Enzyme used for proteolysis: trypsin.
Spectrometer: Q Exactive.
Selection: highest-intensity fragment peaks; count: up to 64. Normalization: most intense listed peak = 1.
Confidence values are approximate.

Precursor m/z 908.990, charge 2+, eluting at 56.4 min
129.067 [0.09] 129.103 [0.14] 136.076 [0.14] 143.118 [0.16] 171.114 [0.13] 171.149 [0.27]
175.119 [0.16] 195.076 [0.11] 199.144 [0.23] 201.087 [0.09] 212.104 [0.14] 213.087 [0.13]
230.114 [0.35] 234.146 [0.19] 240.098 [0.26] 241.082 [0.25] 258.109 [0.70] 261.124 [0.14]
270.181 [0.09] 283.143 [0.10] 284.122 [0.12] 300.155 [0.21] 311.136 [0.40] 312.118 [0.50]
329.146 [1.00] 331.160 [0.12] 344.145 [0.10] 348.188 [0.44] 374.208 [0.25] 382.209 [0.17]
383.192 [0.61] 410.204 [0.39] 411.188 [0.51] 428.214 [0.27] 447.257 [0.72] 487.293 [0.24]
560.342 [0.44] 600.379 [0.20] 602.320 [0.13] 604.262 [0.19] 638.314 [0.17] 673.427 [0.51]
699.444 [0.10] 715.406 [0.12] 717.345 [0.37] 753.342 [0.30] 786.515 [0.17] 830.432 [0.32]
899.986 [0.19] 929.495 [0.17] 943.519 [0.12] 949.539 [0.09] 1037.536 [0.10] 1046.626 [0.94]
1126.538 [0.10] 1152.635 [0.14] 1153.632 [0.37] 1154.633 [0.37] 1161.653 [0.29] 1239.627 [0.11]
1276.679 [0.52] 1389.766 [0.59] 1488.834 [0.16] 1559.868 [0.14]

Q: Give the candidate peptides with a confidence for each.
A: QEAVLDDPYILIVNSK [0.99]

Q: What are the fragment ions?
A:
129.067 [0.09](n/a) 129.103 [0.14](y1-H2O) 136.076 [0.14](immonium Y) 143.118 [0.16](int. AV-CO) 171.114 [0.13](int. AV) 171.149 [0.27](n/a)
175.119 [0.16](n/a) 195.076 [0.11](n/a) 199.144 [0.23](n/a) 201.087 [0.09](int. EA) 212.104 [0.14](n/a) 213.087 [0.13](int. DP)
230.114 [0.35](a2) 234.146 [0.19](y2) 240.098 [0.26](b2-H2O) 241.082 [0.25](b2-NH3) 258.109 [0.70](b2) 261.124 [0.14](int. PY)
270.181 [0.09](n/a) 283.143 [0.10](n/a) 284.122 [0.12](n/a) 300.155 [0.21](int. EAV) 311.136 [0.40](b3-H2O) 312.118 [0.50](b3-NH3)
329.146 [1.00](b3) 331.160 [0.12](y3-NH3) 344.145 [0.10](int. LDD) 348.188 [0.44](y3) 374.208 [0.25](int. PYI) 382.209 [0.17](n/a)
383.192 [0.61](n/a) 410.204 [0.39](b4-H2O) 411.188 [0.51](b4-NH3) 428.214 [0.27](b4) 447.257 [0.72](y4) 487.293 [0.24](int. PYIL)
560.342 [0.44](y5) 600.379 [0.20](int. PYILI) 602.320 [0.13](n/a) 604.262 [0.19](n/a) 638.314 [0.17](b6-H2O) 673.427 [0.51](y6)
699.444 [0.10](int. PYILIV) 715.406 [0.12](n/a) 717.345 [0.37](n/a) 753.342 [0.30](b7-H2O) 786.515 [0.17](y7) 830.432 [0.32](n/a)
899.986 [0.19](precursor-H2O^2) 929.495 [0.17](n/a) 943.519 [0.12](n/a) 949.539 [0.09](n/a) 1037.536 [0.10](n/a) 1046.626 [0.94](y9)
1126.538 [0.10](b10-H2O) 1152.635 [0.14](n/a) 1153.632 [0.37](n/a) 1154.633 [0.37](n/a) 1161.653 [0.29](y10) 1239.627 [0.11](b11-H2O)
1276.679 [0.52](y11) 1389.766 [0.59](y12) 1488.834 [0.16](y13) 1559.868 [0.14](y14)

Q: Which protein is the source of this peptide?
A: Chaperonin GroEL 4 (groEL4, Q0RB64), residues 209 to 224; it is shared, with other genes numbering 2.